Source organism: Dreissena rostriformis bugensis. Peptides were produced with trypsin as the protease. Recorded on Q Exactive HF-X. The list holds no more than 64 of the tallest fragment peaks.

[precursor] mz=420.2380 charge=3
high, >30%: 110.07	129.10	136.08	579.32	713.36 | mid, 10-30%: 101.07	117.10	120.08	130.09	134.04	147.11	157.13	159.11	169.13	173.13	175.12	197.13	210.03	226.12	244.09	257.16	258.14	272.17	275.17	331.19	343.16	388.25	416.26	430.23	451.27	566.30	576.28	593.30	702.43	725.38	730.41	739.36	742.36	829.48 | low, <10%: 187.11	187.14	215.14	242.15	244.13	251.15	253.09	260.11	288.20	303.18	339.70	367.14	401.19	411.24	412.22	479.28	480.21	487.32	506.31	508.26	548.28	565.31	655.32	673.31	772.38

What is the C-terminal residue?
It is lysine (K).

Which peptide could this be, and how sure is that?
VSDKVDQVLQK, 0.99

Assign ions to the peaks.
y(1) +K 147.11
y(2) +Q 275.17
y(3) +L 388.25
y(4) +V 487.32
y(6) +DQ 730.41
y(7) +V 829.48
b(2) +VS 187.11
b(4) +DK 430.23
b(7) +VDQ 772.38
y(1)-H2O 129.10
y(1)-NH3 130.09
y(2)-H2O 257.16
y(2)-NH3 258.14
b(4)-H2O 412.22
b(10)-NH3++ 548.28
a(2) 159.11
immonium Q 101.07